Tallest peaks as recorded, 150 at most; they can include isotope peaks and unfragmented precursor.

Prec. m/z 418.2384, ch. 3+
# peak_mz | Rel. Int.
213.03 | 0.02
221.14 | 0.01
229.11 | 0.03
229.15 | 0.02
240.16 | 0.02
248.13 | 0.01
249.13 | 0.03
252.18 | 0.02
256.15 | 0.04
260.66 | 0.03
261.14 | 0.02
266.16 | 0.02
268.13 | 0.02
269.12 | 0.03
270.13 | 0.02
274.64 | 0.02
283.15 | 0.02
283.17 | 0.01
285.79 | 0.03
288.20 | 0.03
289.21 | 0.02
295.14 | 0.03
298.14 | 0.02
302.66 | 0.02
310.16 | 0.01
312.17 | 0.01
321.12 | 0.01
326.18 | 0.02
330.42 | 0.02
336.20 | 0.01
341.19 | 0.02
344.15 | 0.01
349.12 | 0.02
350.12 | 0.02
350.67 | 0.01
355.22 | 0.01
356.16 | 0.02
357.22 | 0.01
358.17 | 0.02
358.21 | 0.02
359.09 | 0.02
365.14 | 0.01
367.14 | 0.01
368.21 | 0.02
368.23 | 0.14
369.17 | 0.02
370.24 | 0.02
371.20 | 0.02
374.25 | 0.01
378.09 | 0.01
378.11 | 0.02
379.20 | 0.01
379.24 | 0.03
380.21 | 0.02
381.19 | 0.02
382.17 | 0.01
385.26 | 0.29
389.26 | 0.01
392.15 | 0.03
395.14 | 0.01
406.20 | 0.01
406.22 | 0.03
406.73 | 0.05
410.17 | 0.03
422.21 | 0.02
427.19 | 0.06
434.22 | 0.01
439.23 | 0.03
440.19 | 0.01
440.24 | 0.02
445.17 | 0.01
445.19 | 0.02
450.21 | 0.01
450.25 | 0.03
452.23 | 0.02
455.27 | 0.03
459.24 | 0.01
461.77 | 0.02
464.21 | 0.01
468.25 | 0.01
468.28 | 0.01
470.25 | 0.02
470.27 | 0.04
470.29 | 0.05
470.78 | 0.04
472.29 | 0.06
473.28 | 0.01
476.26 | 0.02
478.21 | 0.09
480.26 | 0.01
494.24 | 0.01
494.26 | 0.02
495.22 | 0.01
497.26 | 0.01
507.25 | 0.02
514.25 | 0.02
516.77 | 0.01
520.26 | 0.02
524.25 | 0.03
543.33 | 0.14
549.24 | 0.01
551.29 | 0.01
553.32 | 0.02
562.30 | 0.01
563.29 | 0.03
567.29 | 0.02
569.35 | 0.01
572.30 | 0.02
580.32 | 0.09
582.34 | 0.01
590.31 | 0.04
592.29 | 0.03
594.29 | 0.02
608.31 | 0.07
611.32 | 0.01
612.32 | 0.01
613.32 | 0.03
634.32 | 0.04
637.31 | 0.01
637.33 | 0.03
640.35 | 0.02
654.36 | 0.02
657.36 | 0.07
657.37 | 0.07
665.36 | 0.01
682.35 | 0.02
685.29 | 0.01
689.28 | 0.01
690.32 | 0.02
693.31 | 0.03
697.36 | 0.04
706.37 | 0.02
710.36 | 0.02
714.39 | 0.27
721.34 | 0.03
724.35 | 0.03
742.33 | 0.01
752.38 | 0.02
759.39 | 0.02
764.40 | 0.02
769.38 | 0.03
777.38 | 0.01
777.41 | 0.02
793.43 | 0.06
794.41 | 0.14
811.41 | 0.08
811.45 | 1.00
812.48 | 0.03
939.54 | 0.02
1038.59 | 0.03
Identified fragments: y2 = 288.20, y3 = 385.26, y4 = 472.29, y5 = 543.33, y6 = 657.37, y7 = 714.39, y8 = 811.45, y8 2+ = 406.22, y9 = 939.54, y9 2+ = 470.27, y10 = 1038.59, y3-NH3 = 368.23, y4-NH3 = 455.27, y6-NH3 = 640.35, y7-NH3 = 697.36, y8-H2O = 793.43, y8-NH3 = 794.41, y9-NH3 2+ = 461.77, b8-NH3 = 764.40, internal PGN = 269.12, internal PGNASP = 524.25
Assignment: VDVKPGNASPLR
Confidence: almost certain
Other possibilities: n/a
Monoisotopic mass: 1251.6935 Da
Mass error: -0.1 ppm
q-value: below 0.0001
Species: Caulobacter vibrioides

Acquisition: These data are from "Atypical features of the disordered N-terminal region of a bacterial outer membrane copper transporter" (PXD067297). Organism(s): Caulobacter vibrioides NA1000. Experimental condition: strain: NA1000; medium: PYE. The protein sample was treated with trypsin for digestion. The mass spectrometer was timsTOF Pro.